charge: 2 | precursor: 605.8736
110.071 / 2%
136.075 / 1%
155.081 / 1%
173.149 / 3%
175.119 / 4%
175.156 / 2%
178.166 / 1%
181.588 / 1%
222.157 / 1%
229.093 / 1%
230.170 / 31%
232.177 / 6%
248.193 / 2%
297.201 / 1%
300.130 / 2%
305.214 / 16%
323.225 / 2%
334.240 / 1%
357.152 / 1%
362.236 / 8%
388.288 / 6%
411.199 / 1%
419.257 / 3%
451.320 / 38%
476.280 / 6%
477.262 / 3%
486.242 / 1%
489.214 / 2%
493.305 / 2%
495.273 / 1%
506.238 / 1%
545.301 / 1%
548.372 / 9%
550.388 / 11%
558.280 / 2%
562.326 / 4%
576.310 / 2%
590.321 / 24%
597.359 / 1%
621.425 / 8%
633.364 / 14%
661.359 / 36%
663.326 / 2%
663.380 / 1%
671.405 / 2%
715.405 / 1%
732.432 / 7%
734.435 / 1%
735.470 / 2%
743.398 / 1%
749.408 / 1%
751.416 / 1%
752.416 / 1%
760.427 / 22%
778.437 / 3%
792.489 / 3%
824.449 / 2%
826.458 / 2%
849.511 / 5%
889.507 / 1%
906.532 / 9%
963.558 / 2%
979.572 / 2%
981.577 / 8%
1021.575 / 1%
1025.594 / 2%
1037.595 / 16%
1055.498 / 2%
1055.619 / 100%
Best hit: (tmtpro)-GGGNAVK(tmtpro) 99%
Molecular formula: C40[13C]14H93N11[15N]4O15 | Monoisotopic mass: 1209.7327 Da | Precursor error: -0.0 ppm | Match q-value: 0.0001 | Neutral mass: 1209.733 Da
Ions assigned: y1 at 451.320; b5 at 661.359; b4 at 590.321; b6 at 760.427; cleaved tag at 305.214; a5 at 633.364; y2 at 550.388; b1 at 362.236; y3 at 621.425; a6 at 732.432; b3 at 476.280; y6 at 849.511; a4 at 562.326; b2 at 419.257; y5 at 792.489; y4 at 735.470; int GGNA at 300.130; p-NH3 2+ at 597.359; int GGN at 229.093; a1 at 334.240; b6-NH3 at 743.398

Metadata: Sample origin: Mus musculus. Recorded for this sample: material: chondrocytes; extract: total protein (unenriched); fraction: 07. Digested with trypsin. For these measurements the instrument was Orbitrap Fusion Lumos.